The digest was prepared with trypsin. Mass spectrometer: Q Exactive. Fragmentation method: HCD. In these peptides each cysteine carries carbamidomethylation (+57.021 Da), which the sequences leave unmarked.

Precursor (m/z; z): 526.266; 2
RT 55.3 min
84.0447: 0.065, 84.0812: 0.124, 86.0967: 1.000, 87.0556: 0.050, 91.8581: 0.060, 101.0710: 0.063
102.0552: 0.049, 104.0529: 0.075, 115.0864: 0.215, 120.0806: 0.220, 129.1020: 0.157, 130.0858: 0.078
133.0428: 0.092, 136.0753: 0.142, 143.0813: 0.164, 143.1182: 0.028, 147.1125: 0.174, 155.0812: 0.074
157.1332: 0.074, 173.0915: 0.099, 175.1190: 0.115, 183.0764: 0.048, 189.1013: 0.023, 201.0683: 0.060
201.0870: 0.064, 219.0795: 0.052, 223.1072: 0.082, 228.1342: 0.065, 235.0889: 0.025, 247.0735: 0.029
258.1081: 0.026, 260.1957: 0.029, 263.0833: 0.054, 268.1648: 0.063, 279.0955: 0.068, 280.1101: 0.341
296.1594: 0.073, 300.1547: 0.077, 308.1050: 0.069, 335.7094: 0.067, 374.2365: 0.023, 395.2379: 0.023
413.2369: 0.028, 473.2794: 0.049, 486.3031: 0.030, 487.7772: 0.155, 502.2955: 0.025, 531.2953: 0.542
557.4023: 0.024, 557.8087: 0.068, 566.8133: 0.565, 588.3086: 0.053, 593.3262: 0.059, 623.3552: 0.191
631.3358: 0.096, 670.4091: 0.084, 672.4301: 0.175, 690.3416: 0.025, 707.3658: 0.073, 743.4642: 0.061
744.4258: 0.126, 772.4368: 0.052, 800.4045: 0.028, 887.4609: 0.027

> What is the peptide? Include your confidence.
1. CFLEQNLK	confident, 99%

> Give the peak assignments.
84.04 [immonium E-H2O], 84.08 [immonium K-NH3], 86.10 [immonium L/I], 87.06 [immonium N], 101.07 [immonium Q], 102.06 [immonium E], 120.08 [immonium F], 129.10 [y1-H2O+], 130.09 [y1-NH3+], 133.04 [a1+], 147.11 [y1+], 260.20 [y2+], 280.11 [a2+], 308.11 [b2+], 374.24 [y3+], 502.30 [y4+], 631.34 [y5+], 744.43 [y6+]

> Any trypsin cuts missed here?
None were missed.

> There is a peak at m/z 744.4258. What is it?
The annotation at m/z 744.4258 is y6+, which stands for the last 6 residues (LEQNLK), charge 1+.

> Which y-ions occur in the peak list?
y1, y2, y3, y4, y5 and y6.